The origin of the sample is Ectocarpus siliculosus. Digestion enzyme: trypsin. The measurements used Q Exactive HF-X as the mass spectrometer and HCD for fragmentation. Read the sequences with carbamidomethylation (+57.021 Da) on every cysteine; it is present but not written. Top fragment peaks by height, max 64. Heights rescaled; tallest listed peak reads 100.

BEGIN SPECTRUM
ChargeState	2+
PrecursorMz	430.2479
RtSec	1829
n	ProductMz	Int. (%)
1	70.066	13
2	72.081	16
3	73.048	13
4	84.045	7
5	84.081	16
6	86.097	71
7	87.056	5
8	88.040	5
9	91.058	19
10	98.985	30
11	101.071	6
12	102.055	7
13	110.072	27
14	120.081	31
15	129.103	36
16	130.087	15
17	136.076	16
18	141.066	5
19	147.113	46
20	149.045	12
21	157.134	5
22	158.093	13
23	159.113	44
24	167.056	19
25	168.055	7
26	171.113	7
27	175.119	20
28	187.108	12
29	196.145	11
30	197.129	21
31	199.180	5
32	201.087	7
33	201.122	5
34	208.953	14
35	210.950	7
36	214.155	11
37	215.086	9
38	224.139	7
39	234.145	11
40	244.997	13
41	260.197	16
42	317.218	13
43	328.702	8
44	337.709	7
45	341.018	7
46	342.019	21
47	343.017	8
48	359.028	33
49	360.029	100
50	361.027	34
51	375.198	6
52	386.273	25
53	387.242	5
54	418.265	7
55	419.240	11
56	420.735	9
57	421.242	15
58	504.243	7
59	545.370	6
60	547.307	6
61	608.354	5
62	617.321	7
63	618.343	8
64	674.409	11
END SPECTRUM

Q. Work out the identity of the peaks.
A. 86.10 imm L/I; 147.11 y1; 129.10 y1-H2O; 84.08 imm K-NH3; 421.24 parent-H2O++; 130.09 y1-NH3; 214.16 a2; 234.15 y2; 618.34 y6; 102.06 imm E; 84.05 imm E-H2O; 224.14 b2-H2O; 418.27 y4; 547.31 y5; 101.07 a1; 201.12 y4-NH3++

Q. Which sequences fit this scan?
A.
- QLAEALSK: 98%

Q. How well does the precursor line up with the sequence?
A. Compared with the calculated m/z (430.2478), the error amounts to +0.2 ppm.

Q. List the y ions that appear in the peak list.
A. y1, y2, y4, y5 and y6.